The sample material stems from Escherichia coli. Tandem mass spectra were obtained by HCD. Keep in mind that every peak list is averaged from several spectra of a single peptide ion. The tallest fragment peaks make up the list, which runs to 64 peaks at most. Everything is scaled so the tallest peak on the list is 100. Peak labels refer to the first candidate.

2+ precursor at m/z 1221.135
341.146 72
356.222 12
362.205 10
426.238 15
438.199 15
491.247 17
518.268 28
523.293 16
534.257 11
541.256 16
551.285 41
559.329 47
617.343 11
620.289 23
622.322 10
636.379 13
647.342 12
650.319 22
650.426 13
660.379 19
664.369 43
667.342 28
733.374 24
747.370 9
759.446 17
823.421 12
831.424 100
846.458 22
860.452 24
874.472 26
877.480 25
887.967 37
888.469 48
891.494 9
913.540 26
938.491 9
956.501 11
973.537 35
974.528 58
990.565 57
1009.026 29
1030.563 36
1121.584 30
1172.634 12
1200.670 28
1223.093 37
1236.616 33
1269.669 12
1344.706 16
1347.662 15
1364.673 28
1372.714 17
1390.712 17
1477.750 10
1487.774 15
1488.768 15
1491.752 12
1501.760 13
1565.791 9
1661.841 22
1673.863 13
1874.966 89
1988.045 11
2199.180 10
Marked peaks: 559.329 [y5+], 660.379 [y6+], 759.446 [y7+], 874.472 [y8+], 973.537 [y9+], 1030.563 [y10+], 1200.670 [y12+], 1372.714 [y14+], 1501.760 [y15+], 1874.966 [y18+], 1988.045 [y19+], 341.146 [b3+], 664.369 [b6+], 647.342 [b6-NH3+], 636.379 [a6+]
Best hit: ENPIIPYIEGDGIGVDVTPAMLK
Match confidence: 0.95
Modified residues: none; Theoretical neutral mass: 2440.2560 Da; Matched intensity: 30%; Bond coverage: 13 of 22; Order taken from the database: E1-P3, Y7-I8, G10-D11, G12-I13, P19-K23